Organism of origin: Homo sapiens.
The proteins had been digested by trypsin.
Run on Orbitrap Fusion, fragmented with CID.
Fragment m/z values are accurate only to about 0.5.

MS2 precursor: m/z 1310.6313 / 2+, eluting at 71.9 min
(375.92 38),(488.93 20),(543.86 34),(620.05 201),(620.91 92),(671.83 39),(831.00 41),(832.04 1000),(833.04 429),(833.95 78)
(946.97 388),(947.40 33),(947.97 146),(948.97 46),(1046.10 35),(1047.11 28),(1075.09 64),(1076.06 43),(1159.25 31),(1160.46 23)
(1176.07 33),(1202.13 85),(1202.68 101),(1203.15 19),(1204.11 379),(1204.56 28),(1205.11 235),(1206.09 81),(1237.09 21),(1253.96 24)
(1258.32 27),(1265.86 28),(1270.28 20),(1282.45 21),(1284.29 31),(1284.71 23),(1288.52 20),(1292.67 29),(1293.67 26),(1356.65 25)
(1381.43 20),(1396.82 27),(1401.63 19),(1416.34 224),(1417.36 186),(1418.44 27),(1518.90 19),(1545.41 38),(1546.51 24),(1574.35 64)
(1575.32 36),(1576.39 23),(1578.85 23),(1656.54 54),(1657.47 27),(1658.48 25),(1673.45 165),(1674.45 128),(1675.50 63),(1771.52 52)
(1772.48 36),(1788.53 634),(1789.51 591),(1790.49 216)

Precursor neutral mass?
Subtract 1.00728 from the m/z and multiply the result by 2: 2619.248 Da.

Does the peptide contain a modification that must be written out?
Yes. Modification(s): a TMT 6/10/11-plex tag on the N-terminus, carbamidomethylation on C4, carbamidomethylation on C9 and a TMT 6/10/11-plex tag on K17.

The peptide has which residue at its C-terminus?
Lysine [K].

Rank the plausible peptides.
(tmt)-QWQC(cam)DQEPC(cam)LVDPDMIK(tmt)
Confidence in the match: very high

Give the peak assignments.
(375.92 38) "y1",(488.93 20) "y2",(543.86 34) "b2",(620.05 201) "y3",(620.91 92) "y3 iso1",(671.83 39) "unknown",(831.00 41) "unknown",(832.04 1000) "b4 or y5",(833.04 429) "unknown",(833.95 78) "unknown"
(946.97 388) "unknown",(947.40 33) "unknown",(947.97 146) "unknown",(948.97 46) "unknown",(1046.10 35) "y7",(1047.11 28) "unknown",(1075.09 64) "b6",(1076.06 43) "b6 iso1",(1159.25 31) "y8",(1160.46 23) "unknown"
(1176.07 33) "a7",(1202.13 85) "unknown",(1202.68 101) "unknown",(1203.15 19) "unknown",(1204.11 379) "b7",(1204.56 28) "unknown",(1205.11 235) "unknown",(1206.09 81) "unknown",(1237.09 21) "unknown",(1253.96 24) "unknown"
(1258.32 27) "unknown",(1265.86 28) "unknown",(1270.28 20) "unknown",(1282.45 21) "unknown",(1284.29 31) "b8-17",(1284.71 23) "unknown",(1288.52 20) "unknown",(1292.67 29) "unknown",(1293.67 26) "unknown",(1356.65 25) "unknown"
(1381.43 20) "unknown",(1396.82 27) "unknown",(1401.63 19) "unknown",(1416.34 224) "y10",(1417.36 186) "y10 iso1",(1418.44 27) "unknown",(1518.90 19) "unknown",(1545.41 38) "y11",(1546.51 24) "y11 iso1",(1574.35 64) "b10"
(1575.32 36) "b10 iso1",(1576.39 23) "unknown",(1578.85 23) "unknown",(1656.54 54) "unknown",(1657.47 27) "unknown",(1658.48 25) "unknown",(1673.45 165) "b11 or y12",(1674.45 128) "unknown",(1675.50 63) "unknown",(1771.52 52) "unknown"
(1772.48 36) "unknown",(1788.53 634) "y13",(1789.51 591) "y13 iso1",(1790.49 216) "unknown"

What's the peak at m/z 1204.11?
m/z 1204.11 is labelled b7, which refers to the first 7 residues (QWQCDQE), charge 1+.

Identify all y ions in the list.
y1, y2, y3, y7, y8, y10, y11 and y13.

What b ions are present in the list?
b2, b6, b7 and b10.

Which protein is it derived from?
Tubulointerstitial nephritis antigen-like (TINAGL1, Q9GZM7), residues 132 to 148.